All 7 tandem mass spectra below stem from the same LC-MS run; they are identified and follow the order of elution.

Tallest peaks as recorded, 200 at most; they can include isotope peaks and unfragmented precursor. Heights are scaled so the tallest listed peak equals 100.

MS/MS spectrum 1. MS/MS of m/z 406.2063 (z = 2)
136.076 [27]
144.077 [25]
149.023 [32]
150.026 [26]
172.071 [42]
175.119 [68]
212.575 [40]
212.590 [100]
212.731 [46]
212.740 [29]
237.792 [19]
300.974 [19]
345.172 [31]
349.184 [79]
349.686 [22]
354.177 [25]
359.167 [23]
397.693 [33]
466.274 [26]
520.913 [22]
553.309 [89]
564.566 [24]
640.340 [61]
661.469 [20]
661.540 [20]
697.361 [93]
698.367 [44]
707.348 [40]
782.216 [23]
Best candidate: NGSSYKR, probability 99%
Modified residues: none; Molecular formula: C33H54N12O12; Precursor error: -0.5 ppm; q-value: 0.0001; Species: Mus musculus; Observed mass: 810.398 Da
Identified fragments:
136.076 → imm(Y)
144.077 → a2
172.071 → b2
175.119 → y1
349.184 → y6(2+)
349.686 → y6(2+) isotope
397.693 → parent-NH3(2+)
466.274 → y3
553.309 → y4
640.340 → y5
697.361 → y6
698.367 → y6 isotope

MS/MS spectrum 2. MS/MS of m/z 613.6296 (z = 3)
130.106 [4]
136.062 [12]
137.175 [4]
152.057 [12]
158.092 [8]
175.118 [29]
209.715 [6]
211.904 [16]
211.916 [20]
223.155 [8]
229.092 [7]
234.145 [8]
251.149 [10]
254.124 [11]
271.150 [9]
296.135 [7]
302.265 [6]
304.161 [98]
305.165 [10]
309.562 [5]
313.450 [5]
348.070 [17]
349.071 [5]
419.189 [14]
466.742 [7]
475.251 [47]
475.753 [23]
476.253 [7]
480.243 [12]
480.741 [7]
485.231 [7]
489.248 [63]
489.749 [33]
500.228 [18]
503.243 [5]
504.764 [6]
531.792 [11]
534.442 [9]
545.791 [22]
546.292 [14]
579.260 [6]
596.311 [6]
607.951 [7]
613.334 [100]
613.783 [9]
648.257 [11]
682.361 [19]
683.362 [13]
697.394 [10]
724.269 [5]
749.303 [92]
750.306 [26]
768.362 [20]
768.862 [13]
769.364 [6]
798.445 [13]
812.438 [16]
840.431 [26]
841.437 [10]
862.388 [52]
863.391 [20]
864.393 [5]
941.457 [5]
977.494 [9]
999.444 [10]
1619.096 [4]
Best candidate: NRKPADSAHITNDDER, probability 99%
Modified residues: none; Molecular formula: C73H119N27O29; Precursor error: +0.1 ppm; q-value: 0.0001; Species: Mus musculus; Observed mass: 1837.867 Da
Identified fragments:
158.092 → y1-NH3
175.118 → y1
223.155 → int(HI-CO)
251.149 → int(HI)
254.124 → b2-NH3
271.150 → b2
296.135 → int(SAH)
304.161 → y2
305.165 → y2 isotope
419.189 → y3
480.243 → b9-H2O(2+)
480.741 → b9-H2O(2+) isotope
489.248 → b9(2+)
489.749 → b9(2+) isotope
500.228 → y8(2+)
545.791 → b10(2+)
546.292 → b10(2+) isotope
579.260 → y10(2+)
596.311 → b11(2+)
607.951 → parent-NH3(3+)
648.257 → y5
682.361 → b6
683.362 → b6 isotope
749.303 → y6
750.306 → y6 isotope
768.362 → b14(2+)
768.862 → b14(2+) isotope
769.364 → b14(2+) 2nd isotope
812.438 → a8
840.431 → b8
841.437 → b8 isotope
862.388 → y7
863.391 → y7 isotope
864.393 → y7 2nd isotope
977.494 → b9
999.444 → y8

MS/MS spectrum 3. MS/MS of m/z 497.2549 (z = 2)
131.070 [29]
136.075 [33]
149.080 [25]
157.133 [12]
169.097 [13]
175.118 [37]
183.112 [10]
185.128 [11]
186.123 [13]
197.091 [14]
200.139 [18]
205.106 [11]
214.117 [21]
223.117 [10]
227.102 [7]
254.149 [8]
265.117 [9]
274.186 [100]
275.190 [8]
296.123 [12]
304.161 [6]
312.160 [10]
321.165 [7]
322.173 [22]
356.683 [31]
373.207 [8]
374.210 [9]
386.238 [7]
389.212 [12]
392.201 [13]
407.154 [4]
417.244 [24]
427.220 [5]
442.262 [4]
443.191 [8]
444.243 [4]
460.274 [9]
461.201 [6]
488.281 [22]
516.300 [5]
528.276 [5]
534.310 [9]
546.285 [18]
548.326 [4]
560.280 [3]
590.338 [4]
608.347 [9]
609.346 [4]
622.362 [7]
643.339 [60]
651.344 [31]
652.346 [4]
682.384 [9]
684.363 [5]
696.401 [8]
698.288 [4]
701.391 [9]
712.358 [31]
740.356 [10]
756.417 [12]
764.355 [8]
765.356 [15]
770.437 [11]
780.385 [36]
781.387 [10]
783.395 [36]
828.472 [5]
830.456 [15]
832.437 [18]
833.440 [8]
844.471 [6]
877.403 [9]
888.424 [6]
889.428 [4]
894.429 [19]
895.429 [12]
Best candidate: VNEYVDVR, probability 99%
Modified residues: none; Molecular formula: C43H68N12O15; Precursor error: +2.6 ppm; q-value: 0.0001; Species: Mus musculus; Observed mass: 992.495 Da
Identified fragments:
136.075 → imm(Y)
175.118 → y1
186.123 → a2
197.091 → b2-NH3
214.117 → b2
274.186 → y2
275.190 → y2 isotope
389.212 → y3
407.154 → int(NEY)
488.281 → y4
651.344 → y5
652.346 → y5 isotope
780.385 → y6
781.387 → y6 isotope
877.403 → y7-NH3
894.429 → y7
895.429 → y7 isotope

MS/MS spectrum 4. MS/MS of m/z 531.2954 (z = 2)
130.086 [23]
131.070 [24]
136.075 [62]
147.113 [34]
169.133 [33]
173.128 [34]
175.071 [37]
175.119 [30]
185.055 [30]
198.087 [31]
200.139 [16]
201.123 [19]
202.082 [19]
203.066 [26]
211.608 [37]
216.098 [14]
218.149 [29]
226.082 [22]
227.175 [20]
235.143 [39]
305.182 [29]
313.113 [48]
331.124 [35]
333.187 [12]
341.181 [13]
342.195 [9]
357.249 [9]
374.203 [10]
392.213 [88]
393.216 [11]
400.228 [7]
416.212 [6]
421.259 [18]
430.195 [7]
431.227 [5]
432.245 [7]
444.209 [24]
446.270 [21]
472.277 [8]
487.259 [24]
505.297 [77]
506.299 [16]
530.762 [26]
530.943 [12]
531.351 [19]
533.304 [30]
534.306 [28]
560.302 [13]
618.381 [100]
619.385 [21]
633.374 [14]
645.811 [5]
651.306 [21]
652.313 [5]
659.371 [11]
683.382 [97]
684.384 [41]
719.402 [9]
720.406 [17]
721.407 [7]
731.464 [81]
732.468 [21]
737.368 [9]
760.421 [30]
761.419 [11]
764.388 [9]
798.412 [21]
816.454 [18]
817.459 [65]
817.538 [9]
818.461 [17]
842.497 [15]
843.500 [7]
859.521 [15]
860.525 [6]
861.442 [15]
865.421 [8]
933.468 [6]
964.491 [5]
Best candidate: DSQLIISSAK, probability 99%
Modified residues: none; Molecular formula: C45H80N12O17; Precursor error: -0.2 ppm; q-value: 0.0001; Species: Mus musculus; Observed mass: 1060.576 Da
Identified fragments:
130.086 → y1-NH3
147.113 → y1
175.071 → a2
185.055 → b2-H2O
198.087 → int(SQ-H2O)
200.139 → y2-H2O
201.123 → y2-NH3
203.066 → b2
216.098 → int(SQ)
218.149 → y2
227.175 → int(LI)
305.182 → y3
313.113 → b3-H2O
331.124 → b3
374.203 → y4-H2O
392.213 → y4
393.216 → y4 isotope
416.212 → a4
421.259 → y8-H2O(2+)
444.209 → b4
505.297 → y5
506.299 → y5 isotope
618.381 → y6
619.385 → y6 isotope
731.464 → y7
732.468 → y7 isotope
842.497 → y8-NH3
843.500 → y8-NH3 isotope
859.521 → y8
860.525 → y8 isotope
Looks chimeric with: QDPSVSLTGR (2+, m/z 530.27): y1 175.119, y3 333.187, y4 446.270, y5 533.304, y7 719.402, y8 816.454

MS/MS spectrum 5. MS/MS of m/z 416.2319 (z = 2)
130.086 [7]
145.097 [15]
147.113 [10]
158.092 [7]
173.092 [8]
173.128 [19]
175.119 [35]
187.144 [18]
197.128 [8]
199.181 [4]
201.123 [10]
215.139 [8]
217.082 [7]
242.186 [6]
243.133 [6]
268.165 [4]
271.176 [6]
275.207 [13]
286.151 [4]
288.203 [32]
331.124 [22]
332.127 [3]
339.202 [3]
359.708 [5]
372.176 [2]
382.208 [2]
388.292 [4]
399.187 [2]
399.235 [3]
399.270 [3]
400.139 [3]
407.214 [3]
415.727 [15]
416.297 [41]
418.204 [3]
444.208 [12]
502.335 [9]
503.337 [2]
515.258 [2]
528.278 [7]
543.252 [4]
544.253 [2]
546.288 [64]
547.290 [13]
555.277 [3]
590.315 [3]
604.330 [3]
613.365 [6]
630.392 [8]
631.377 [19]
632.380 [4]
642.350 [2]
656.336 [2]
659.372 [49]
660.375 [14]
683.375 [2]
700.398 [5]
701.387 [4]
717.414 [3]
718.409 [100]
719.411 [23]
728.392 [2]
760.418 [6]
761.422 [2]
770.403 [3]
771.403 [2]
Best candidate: ATIEELR, probability 98%
Modified residues: none; Molecular formula: C35H62N10O13; Precursor error: -0.6 ppm; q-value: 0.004; Species: Mus musculus; Observed mass: 830.449 Da
Identified fragments:
145.097 → a2
158.092 → y1-NH3
173.092 → b2
175.119 → y1
268.165 → b3-H2O
271.176 → y2-NH3
288.203 → y2
372.176 → int(IEE)
399.235 → y3-H2O
528.278 → y4-H2O
546.288 → y4
547.290 → y4 isotope
642.350 → y5-NH3
659.372 → y5
660.375 → y5 isotope
760.418 → y6
761.422 → y6 isotope

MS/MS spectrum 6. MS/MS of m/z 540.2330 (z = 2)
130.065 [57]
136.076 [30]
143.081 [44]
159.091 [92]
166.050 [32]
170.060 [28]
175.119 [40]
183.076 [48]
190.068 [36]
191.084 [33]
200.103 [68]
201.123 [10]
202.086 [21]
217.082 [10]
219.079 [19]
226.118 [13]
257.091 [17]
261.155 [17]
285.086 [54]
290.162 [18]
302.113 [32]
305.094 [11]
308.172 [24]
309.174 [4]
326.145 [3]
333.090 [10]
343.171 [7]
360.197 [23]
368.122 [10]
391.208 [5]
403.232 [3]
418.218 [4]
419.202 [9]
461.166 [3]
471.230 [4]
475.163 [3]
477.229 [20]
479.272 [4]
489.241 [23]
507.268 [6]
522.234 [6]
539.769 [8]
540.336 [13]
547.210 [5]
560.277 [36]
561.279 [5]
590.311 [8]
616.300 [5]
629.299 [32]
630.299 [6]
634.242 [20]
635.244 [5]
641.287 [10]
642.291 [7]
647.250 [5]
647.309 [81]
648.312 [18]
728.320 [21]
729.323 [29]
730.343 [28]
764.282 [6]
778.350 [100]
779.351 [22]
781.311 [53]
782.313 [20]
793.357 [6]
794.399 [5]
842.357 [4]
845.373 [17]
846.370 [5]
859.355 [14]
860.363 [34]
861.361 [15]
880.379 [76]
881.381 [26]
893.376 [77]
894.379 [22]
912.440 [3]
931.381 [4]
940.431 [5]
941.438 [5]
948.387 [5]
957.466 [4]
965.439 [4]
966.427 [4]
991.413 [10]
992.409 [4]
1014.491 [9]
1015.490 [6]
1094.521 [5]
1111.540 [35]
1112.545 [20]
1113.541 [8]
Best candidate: WDMSAENAR, probability 99%
Modified residues: none; Molecular formula: C44H66N14O16S; Precursor error: +1.2 ppm; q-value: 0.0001; Species: Mus musculus; Observed mass: 1078.451 Da
Identified fragments:
159.091 → imm(W)
175.119 → y1
302.113 → b2
343.171 → y3-NH3
360.197 → y3
471.230 → y4-H2O
489.241 → y4
560.277 → y5
561.279 → y5 isotope
629.299 → y6-H2O
630.299 → y6-H2O isotope
647.309 → y6
648.312 → y6 isotope
778.350 → y7
779.351 → y7 isotope
893.376 → y8
894.379 → y8 isotope

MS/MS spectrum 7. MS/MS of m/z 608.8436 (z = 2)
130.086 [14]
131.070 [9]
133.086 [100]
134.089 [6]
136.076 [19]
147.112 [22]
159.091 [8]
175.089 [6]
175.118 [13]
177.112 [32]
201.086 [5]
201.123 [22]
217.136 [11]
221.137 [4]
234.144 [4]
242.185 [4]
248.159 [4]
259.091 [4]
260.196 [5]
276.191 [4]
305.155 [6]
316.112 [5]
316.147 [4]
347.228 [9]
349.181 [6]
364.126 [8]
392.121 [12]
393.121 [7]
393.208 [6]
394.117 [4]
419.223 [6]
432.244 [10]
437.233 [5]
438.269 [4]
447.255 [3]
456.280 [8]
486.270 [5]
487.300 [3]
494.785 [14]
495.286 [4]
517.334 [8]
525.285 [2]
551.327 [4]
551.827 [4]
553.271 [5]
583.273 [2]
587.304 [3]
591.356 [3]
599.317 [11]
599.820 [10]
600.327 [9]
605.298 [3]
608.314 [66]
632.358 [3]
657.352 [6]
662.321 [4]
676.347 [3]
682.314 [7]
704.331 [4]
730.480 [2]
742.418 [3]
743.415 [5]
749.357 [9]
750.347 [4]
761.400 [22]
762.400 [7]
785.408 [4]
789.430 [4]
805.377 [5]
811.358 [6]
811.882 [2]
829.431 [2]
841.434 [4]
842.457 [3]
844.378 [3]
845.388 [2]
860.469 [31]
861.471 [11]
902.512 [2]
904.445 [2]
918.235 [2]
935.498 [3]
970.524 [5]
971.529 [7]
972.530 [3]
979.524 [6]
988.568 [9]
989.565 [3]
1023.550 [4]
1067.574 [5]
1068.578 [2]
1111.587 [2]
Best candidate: DLKVEDGISLK, probability 99%
Modified residues: none; Molecular formula: C53H93N13O19; Precursor error: +1.3 ppm; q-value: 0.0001; Species: Mus musculus; Observed mass: 1215.673 Da
Identified fragments:
130.086 → y1-NH3
147.112 → y1
201.123 → a2
242.185 → y2-H2O
260.196 → y2
347.228 → y3
438.269 → b4-H2O
456.280 → b4
486.270 → y9-NH3(2+)
494.785 → y9(2+)
495.286 → y9(2+) isotope
517.334 → y5
551.327 → y10(2+)
551.827 → y10(2+) isotope
632.358 → y6
761.400 → y7
762.400 → y7 isotope
842.457 → y8-H2O
860.469 → y8
861.471 → y8 isotope
971.529 → y9-NH3
972.530 → y9-NH3 isotope
988.568 → y9
989.565 → y9 isotope

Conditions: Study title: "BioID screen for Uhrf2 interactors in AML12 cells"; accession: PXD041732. Sample: Mus musculus. Cells lysed in BioID buffer; biotinylated proteins captured on streptavidin Dynabeads, washed, on-bead trypsin digestion overnight; peptides in 3% acetonitrile/0.1% formic acid analysed by LC-MS/MS on a Q Exactive HF. Sample details: strain: AML12; material: hepatocyte cell line cells; genotype: doxycycline-inducible Uhrf2-BioID; treatment: doxycycline + MG-132; dose: doxycycline 10 ug/ml, MG-132 5 uM; medium: DMEM, 10% FBS, 1% penicillin/streptomycin, 50 uM biotin; extract: streptavidin pull-down of biotinylated proteins. Proteins were cut into peptides with trypsin. Note that the instrument was Q Exactive HF.